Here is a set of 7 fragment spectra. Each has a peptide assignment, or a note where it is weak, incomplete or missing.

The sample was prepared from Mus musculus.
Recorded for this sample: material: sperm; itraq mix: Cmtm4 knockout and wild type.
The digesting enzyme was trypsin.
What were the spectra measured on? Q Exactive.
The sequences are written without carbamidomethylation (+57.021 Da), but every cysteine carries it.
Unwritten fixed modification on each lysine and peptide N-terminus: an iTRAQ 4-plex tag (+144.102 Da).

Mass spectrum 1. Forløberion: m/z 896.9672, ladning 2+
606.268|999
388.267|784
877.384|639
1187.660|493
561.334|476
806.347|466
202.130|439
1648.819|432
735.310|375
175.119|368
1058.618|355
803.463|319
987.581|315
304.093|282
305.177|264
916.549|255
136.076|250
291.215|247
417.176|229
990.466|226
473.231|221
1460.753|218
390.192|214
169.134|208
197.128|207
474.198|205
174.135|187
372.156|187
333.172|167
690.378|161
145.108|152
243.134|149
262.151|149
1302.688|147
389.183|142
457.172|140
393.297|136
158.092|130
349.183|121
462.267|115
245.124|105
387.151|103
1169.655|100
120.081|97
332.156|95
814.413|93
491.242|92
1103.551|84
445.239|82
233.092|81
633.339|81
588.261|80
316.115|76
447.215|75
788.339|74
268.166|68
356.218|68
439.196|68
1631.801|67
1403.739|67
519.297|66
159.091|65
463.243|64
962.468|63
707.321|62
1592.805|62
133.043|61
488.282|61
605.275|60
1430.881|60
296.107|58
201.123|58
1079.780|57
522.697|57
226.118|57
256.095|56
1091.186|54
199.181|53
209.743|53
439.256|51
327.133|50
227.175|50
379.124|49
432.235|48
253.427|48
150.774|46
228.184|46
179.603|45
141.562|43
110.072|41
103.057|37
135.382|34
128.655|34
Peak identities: 175.119 [y1 +R]; 262.151 [y2 +S]; 349.183 [y3 +S]; 462.267 [y4 +L]; 561.334 [y5 +V]; 690.378 [y6 +E]; 803.463 [y7 +I]; 916.549 [y8 +I]; 987.581 [y9 +A]; 1058.618 [y10 +A]; 1187.660 [y11 +E]; 1302.688 [y12 +D]; 1403.739 [y13 +T]; 1460.753 [y14 +G]; 202.130 [b1 +G]; 333.172 [b2 +M]; 390.192 [b3 +G]; 491.242 [b4 +T]; 606.268 [b5 +D]; 735.310 [b6 +E]; 806.347 [b7 +A]; 877.384 [b8 +A]; 990.466 [b9 +I]; 1103.551 [b10 +I]; 158.092 [y1-NH3]; 245.124 [y2-NH3]; 332.156 [y3-NH3]; 445.239 [y4-NH3]; 1169.655 [y11-H2O]; 473.231 [b4-H2O]; 588.261 [b5-H2O]; 788.339 [b7-H2O]; 174.135 [a1]; 305.177 [a2]; 463.243 [a4]; 962.468 [a9]; 199.181 [II-CO internal]; 201.123 [LS internal]; 227.175 [II internal]; 243.134 [IE internal]; 316.115 [DEA internal]; 356.218 [IIE internal]; 387.151 [DEAA internal]; 145.108 [cleaved tag]
Assignment: GMGTDEAAIIEVLSSR (99%)
Calculated monoisotopic mass: 1791.9158 Da
Cleavages seen: 15 of 15
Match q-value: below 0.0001

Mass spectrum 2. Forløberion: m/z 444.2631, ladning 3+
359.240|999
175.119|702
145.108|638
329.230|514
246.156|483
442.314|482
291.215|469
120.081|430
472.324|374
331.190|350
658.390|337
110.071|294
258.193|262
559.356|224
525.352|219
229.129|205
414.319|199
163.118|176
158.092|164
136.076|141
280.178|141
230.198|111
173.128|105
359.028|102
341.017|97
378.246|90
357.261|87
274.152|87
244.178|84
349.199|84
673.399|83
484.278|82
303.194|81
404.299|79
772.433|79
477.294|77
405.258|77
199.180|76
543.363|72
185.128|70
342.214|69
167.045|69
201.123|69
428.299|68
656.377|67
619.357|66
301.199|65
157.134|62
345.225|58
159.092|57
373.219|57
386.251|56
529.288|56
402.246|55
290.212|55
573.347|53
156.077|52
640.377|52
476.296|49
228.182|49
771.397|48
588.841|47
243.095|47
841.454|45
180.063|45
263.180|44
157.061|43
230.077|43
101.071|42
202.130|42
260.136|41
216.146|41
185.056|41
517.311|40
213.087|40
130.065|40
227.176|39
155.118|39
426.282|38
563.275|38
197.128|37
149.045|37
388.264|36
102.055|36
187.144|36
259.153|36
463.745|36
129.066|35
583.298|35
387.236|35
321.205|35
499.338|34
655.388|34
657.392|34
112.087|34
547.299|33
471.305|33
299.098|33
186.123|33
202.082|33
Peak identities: 175.119 [y1 +R]; 246.156 [y2 +A]; 359.240 [y3 +I]; 472.324 [y4 +L]; 559.356 [y5 +S]; 280.178 [y5²⁺]; 673.399 [y6 +N]; 258.193 [b1 +I]; 329.230 [b2 +A]; 442.314 [b3 +L]; 543.363 [b4 +T]; 658.390 [b5 +D]; 772.433 [b6 +N]; 158.092 [y1-NH3]; 229.129 [y2-NH3]; 342.214 [y3-NH3]; 655.388 [y6-H2O]; 656.377 [y6-NH3]; 771.397 [y7-NH3]; 525.352 [b4-H2O]; 640.377 [b5-H2O]; 841.454 [b7-H2O]; 230.198 [a1]; 414.319 [a3]; 157.134 [AL-CO internal]; 173.128 [SL-CO internal]; 185.128 [AL internal]; 199.180 [LI-CO internal]; 201.123 [SL internal]; 202.082 [NS internal]; 227.176 [LI internal]; 230.077 [DN internal]; 112.087 [immonium R-NH3]; 145.108 [cleaved tag]
Assignment: IALTDNSLIAR (99%)
Calculated monoisotopic mass: 1329.7738 Da
Cleavages seen: 10 of 10
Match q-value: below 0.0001

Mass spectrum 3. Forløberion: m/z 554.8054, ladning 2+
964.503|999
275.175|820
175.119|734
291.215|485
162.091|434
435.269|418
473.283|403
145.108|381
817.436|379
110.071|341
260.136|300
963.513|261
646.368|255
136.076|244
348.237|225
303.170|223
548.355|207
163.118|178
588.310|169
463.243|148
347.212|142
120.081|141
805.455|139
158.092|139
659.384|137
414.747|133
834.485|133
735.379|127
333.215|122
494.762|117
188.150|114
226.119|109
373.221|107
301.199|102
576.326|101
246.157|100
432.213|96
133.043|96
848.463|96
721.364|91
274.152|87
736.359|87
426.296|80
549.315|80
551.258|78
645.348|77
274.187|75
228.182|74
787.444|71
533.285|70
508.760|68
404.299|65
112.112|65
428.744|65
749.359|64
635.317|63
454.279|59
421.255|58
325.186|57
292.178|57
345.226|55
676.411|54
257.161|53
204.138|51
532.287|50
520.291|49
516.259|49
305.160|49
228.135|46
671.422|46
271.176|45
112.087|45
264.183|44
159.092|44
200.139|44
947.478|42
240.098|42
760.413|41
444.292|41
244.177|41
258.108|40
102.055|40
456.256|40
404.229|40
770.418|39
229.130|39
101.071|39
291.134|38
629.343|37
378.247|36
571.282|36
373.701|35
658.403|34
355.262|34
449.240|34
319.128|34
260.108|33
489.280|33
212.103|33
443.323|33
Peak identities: 175.119 [y1 +R]; 274.187 [y2 +V]; 533.285 [y4 +CV]; 646.368 [y5 +I]; 760.413 [y6 +N]; 817.436 [y7 +G]; 292.178 [b1 +F]; 463.243 [b3 +GN]; 576.326 [b4 +I]; 736.359 [b5 +C]; 158.092 [y1-NH3]; 257.161 [y2-NH3]; 516.259 [y4-NH3]; 629.343 [y5-NH3]; 264.183 [a1]; 112.087 [immonium R-NH3]; 120.081 [immonium F]; 133.043 [immonium C(cam)]; 145.108 [cleaved tag]
Assignment: FGNICVVR (99%)
Calculated monoisotopic mass: 1107.5981 Da
Cleavages seen: 7 of 7
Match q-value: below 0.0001

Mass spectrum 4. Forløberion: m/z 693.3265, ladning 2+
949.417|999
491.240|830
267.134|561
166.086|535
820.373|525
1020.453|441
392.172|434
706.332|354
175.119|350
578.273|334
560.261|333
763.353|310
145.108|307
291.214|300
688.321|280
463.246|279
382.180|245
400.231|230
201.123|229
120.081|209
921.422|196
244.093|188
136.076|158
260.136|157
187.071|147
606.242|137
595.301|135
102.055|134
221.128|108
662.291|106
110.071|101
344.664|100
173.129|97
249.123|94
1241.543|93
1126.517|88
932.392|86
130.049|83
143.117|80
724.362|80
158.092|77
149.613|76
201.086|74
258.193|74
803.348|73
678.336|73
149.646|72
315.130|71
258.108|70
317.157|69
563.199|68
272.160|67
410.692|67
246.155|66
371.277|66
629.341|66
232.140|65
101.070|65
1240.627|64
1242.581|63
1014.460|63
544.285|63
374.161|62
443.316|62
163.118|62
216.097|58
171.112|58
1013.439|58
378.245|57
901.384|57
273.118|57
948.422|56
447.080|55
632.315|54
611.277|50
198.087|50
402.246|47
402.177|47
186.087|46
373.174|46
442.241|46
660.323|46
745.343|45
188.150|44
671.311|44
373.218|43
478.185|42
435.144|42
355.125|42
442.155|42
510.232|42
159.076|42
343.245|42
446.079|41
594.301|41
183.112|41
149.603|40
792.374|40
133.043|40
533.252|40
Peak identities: 175.119 [y1 +R]; 510.232 [y4 +GYD]; 611.277 [y5 +T]; 724.362 [y6 +I]; 1013.439 [y8 +CE]; 1126.517 [y9 +L]; 260.136 [b1 +D]; 373.218 [b2 +L]; 533.252 [b3 +C]; 662.291 [b4 +E]; 158.092 [y1-NH3]; 273.118 [y2-NH3]; 232.140 [a1]; 102.055 [immonium E]; 133.043 [immonium C(cam)]; 136.076 [immonium Y]; 145.108 [cleaved tag]
Assignment: DLCEITGYDR (90%)
Calculated monoisotopic mass: 1384.6415 Da
Cleavages seen: 7 of 9
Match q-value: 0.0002

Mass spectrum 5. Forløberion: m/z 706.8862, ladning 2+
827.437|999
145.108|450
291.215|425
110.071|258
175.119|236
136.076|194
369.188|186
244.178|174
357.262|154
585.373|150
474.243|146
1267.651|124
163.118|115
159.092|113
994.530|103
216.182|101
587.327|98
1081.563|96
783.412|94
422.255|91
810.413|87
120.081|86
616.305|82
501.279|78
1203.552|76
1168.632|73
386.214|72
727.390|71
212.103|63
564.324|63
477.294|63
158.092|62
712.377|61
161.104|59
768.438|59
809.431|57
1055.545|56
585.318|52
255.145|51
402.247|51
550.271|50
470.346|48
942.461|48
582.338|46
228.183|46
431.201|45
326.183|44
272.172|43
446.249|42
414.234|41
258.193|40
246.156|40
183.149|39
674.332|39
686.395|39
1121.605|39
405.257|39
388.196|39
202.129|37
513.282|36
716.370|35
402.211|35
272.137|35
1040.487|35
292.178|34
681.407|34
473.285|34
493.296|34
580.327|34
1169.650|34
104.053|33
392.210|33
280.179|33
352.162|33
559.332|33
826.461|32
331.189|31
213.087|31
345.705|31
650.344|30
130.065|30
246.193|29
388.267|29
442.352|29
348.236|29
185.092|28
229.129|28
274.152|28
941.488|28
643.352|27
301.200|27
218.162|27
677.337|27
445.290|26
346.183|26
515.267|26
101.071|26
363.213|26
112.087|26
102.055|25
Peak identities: 291.215 [y1 +K]; 477.294 [y2 +W]; 564.324 [y3 +S]; 727.390 [y4 +Y]; 826.461 [y5 +V]; 202.129 [b1 +G]; 346.183 [b3 +SG]; 474.243 [b4 +Q]; 587.327 [b5 +L]; 686.395 [b6 +V]; 809.431 [y5-NH3]; 446.249 [a4]; 559.332 [a5]; 101.071 [immonium Q]; 136.076 [immonium Y]; 159.092 [immonium W]; 145.108 [cleaved tag]
Assignment: GSGQLVYSWK (90%)
Calculated monoisotopic mass: 1411.7703 Da
Cleavages seen: 8 of 9
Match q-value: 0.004

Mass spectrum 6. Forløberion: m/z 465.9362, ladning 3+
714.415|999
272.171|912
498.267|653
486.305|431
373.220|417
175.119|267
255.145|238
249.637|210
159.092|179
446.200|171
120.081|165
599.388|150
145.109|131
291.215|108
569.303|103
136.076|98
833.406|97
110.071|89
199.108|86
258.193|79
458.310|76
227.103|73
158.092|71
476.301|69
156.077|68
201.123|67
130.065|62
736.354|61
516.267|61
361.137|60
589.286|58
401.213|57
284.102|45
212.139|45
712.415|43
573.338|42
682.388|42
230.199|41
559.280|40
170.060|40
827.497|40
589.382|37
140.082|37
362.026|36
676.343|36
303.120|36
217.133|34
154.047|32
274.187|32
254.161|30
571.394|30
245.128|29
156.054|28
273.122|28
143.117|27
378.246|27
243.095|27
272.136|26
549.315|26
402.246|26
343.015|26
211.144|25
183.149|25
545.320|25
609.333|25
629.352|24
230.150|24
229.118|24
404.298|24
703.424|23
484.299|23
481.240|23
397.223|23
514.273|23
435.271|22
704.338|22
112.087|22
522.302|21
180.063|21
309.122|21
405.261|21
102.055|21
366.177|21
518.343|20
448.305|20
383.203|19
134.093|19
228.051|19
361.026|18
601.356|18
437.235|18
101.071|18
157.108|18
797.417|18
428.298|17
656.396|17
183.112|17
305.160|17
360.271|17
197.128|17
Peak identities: 175.119 [y1 +R]; 272.171 [y2 +P]; 401.213 [y3 +E]; 498.267 [y4 +P]; 249.637 [y4²⁺]; 569.303 [y5 +A]; 682.388 [y6 +L]; 797.417 [y7 +D]; 258.193 [b1 +L]; 373.220 [b2 +D]; 486.305 [b3 +L]; 599.388 [b4 +L]; 714.415 [b5 +D]; 827.497 [b6 +L]; 157.108 [y1-H2O]; 158.092 [y1-NH3]; 254.161 [y2-H2O]; 255.145 [y2-NH3]; 383.203 [y3-H2O]; 481.240 [y4-NH3]; 230.199 [a1]; 458.310 [a3]; 571.394 [a4]; 199.108 [PE-CO internal]; 201.123 [DL-CO internal]; 227.103 [PE internal]; 229.118 [DL internal]; 102.055 [immonium E]; 112.087 [immonium R-NH3]; 145.109 [cleaved tag]
Assignment: LDLLDLAPEPR (99%)
Calculated monoisotopic mass: 1394.7891 Da
Cleavages seen: 10 of 10
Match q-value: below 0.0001

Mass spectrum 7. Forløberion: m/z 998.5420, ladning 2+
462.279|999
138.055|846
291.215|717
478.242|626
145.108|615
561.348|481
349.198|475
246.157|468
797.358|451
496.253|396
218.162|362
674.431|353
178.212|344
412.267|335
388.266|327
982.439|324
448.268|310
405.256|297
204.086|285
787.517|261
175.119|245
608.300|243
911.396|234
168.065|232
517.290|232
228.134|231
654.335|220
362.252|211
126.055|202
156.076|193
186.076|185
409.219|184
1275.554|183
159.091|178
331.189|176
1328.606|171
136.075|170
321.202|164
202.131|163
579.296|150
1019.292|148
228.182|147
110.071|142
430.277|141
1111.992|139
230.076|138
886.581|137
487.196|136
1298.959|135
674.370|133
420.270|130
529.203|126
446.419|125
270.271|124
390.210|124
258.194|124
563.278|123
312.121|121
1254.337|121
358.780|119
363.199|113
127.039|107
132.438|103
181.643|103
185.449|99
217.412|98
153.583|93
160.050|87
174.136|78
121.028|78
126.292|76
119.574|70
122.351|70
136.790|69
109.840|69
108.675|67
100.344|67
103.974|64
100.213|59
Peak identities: 291.215 [y1 +K]; 405.256 [y2 +N]; 462.279 [y3 +G]; 561.348 [y4 +V]; 674.431 [y5 +L]; 787.517 [y6 +I]; 886.581 [y7 +V]; 246.157 [b1 +T]; 409.219 [b2 +Y]; 496.253 [b3 +S]; 797.358 [b5 +WD]; 911.396 [b6 +N]; 982.439 [b7 +A]; 478.242 [b3-H2O]; 218.162 [a1]; 487.196 [WDNA internal]; 136.075 [immonium Y]; 159.091 [immonium W]; 145.108 [cleaved tag]
Assignment: TYSWDNAQVILVGNK (50%); alternatively TYSWDNAQVLLVGNK (50%)
The sequence fits with Ile and with Leu.